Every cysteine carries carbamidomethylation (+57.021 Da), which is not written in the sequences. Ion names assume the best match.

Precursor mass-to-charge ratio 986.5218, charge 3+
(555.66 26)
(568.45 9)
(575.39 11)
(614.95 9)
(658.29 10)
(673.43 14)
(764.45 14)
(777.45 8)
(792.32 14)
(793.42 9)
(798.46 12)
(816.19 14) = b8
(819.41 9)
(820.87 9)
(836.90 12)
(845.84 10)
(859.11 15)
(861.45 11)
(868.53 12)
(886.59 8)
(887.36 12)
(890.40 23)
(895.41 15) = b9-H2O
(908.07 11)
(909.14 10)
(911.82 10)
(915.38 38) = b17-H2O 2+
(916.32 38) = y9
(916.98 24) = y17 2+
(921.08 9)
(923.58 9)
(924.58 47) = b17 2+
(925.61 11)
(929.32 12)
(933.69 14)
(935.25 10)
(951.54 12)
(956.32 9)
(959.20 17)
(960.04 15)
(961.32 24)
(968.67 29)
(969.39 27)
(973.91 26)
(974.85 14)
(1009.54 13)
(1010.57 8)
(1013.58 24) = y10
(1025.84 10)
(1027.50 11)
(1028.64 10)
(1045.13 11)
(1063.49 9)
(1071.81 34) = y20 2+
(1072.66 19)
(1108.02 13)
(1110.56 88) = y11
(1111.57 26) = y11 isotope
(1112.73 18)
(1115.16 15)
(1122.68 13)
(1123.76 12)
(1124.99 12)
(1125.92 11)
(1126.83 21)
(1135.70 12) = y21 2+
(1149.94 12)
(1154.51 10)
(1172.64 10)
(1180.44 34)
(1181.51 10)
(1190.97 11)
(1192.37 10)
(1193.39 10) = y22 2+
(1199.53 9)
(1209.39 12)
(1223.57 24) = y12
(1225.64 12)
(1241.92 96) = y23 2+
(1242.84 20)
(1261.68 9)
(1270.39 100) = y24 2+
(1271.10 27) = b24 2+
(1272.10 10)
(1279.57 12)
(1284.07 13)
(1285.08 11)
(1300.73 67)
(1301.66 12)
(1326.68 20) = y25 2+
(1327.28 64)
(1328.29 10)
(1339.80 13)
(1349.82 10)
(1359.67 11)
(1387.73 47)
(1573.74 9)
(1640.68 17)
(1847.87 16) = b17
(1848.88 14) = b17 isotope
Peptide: GTM[+15.9949]LGPDQPVILHMLDIPPAVESLNGVK
Certainty: firm
Formula: C131H217N33O40S2
Theoretical neutral mass: 2956.5402 Da
From protein: Malate dehydrogenase (KP509_16G081700, A0A8T2T165)
Species: Ceratopteris richardii
Neutral mass: 2956.544 Da

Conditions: Sample species: Ceratopteris richardii. Frozen fronds powdered, extracted in Tris/NaCl/NP40 buffer, fractionated by SEC (BioSep SEC-s4000), SP3 bead digestion with trypsin, C18 desalting, Orbitrap Fusion data-dependent CID, 75 min gradient. Proteolysis was carried out with trypsin. Instrument | Orbitrap Fusion. Fragment masses are of low resolution, good to about 0.5 m/z.